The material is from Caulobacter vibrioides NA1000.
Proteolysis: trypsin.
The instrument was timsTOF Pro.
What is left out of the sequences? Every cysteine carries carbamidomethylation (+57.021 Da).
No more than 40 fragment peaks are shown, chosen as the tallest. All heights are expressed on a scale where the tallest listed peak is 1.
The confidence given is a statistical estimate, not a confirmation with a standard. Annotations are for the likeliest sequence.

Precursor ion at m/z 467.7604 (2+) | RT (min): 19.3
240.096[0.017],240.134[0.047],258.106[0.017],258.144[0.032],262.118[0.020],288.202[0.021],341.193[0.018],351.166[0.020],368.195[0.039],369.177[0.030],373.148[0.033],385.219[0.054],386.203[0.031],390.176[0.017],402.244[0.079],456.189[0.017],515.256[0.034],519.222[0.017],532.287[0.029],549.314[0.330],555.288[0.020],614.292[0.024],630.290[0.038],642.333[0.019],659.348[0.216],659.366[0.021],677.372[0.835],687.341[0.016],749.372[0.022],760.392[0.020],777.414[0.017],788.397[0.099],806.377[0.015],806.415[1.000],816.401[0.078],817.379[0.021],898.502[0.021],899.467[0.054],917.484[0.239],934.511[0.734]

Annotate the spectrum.
y2 288.202 | y3 402.244 | y4 549.314 | y5 677.372 | y6 806.415 | b2 258.144 | b3 386.203 | b6 760.392 | y3-NH3 385.219 | y4-NH3 532.287 | y6-H2O 788.397 | b2-H2O 240.134 | b3-H2O 368.195 | b3-NH3 369.177 | b4-H2O 515.256 | b5-NH3 630.290 | prec 934.511 | int(EQ-H2O) 240.096 | int(EQ) 258.106 | int(FN) 262.118 | int(QFN) 390.176 | int(EQFN) 519.222

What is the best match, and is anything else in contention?
1. KEQFNLR (confident)

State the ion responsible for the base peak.
That's y6 at m/z 806.415, in other words the last 6 residues (EQFNLR), charge 1+.

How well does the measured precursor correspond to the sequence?
With a calculated m/z of 467.7589, the error comes to +3.2 ppm.

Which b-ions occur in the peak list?
b2, b3 and b6.

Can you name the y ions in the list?
y2, y3, y4, y5 and y6.